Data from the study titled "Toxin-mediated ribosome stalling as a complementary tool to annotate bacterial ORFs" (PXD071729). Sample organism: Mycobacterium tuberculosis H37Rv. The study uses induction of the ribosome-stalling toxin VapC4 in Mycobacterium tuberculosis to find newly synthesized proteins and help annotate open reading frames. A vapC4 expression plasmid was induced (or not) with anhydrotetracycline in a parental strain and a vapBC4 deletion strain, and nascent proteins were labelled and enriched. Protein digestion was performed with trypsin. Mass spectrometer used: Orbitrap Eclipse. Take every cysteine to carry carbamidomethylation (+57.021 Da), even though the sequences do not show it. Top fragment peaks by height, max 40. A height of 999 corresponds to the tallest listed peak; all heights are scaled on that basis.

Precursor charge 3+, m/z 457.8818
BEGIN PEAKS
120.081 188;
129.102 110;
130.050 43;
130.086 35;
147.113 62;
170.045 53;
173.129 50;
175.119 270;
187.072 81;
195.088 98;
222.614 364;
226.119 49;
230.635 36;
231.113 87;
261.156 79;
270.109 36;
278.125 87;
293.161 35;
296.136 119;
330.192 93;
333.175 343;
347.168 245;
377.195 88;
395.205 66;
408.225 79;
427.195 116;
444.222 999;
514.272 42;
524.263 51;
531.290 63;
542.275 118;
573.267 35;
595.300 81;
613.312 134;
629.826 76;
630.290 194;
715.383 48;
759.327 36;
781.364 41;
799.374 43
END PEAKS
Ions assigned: [(175.119, "y1+ +R"), (347.168, "y3+ +GD"), (444.222, "y4+ +P"), (222.614, "y4++"), (573.267, "y5+ +E"), (630.290, "y6+ +G"), (759.327, "y7+ +E"), (195.088, "b2+ +GH"), (296.136, "b3+ +T"), (395.205, "b4+ +V"), (542.275, "b5+ +F"), (613.312, "b6+ +A"), (799.374, "b8+ +EG"), (427.195, "y4-NH3+"), (278.125, "b3-H2O+"), (377.195, "b4-H2O+"), (524.263, "b5-H2O+"), (595.300, "b6-H2O+"), (781.364, "b8-H2O+"), (187.072, "int EG"), (270.109, "int PGD"), (120.081, "imm F")]
Rank 1: GHTVFAEGEPGDR [almost certain, 99%]
Modified residues: none
Formula: C58H86N18O21
Matched intensity: 72%
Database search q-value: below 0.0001
Protein's organism: Mycobacterium tuberculosis
Precursor neutral mass: 1370.624 Da